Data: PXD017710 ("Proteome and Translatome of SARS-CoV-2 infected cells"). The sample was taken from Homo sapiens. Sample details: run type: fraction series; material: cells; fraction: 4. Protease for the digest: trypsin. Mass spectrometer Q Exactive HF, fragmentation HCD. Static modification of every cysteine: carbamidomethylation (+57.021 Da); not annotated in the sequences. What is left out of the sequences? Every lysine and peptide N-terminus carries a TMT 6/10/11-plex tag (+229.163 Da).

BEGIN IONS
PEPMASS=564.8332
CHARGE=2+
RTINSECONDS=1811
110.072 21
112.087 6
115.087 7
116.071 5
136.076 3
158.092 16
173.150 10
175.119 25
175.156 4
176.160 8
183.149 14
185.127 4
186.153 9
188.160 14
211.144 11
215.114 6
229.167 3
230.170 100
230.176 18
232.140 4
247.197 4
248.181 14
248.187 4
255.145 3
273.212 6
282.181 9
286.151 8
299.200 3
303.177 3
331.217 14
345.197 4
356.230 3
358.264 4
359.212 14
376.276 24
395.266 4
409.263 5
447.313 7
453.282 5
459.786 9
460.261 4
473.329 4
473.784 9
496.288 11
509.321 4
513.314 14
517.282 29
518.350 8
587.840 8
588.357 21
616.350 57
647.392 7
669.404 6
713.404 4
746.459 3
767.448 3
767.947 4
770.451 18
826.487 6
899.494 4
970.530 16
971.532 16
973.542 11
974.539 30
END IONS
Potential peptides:
1. ETGVPIAGR, almost certain, 99%
Modifications: only the fixed ones
Formula: C46[13C]4H86N13[15N]O15
Calculated monoisotopic mass: 1127.6502 Da
Mass error: +1.5 ppm
Matched intensity: 51%
Bond coverage: 8 of 8
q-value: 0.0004
From protein: C-1-tetrahydrofolate synthase, cytoplasmic (MTHFD1, P11586)
Residues: 158-166
Neutral mass: 1127.652 Da
Fragment ions: 230.170: cleaved tag, 616.350: b4, 517.282: b3, 175.119: y1, 588.357: a4, 770.451: y8, 158.092: y1-NH3, 513.314: y5, 359.212: b1, 331.217: a1, 496.288: y5-NH3, 282.181: internal PIA, 286.151: y3-NH3, 112.087: imm. R-NH3, 669.404: y7, 826.487: b6, 215.114: y2-NH3, 713.404: b5, 460.261: b2, 232.140: y2, 303.177: y3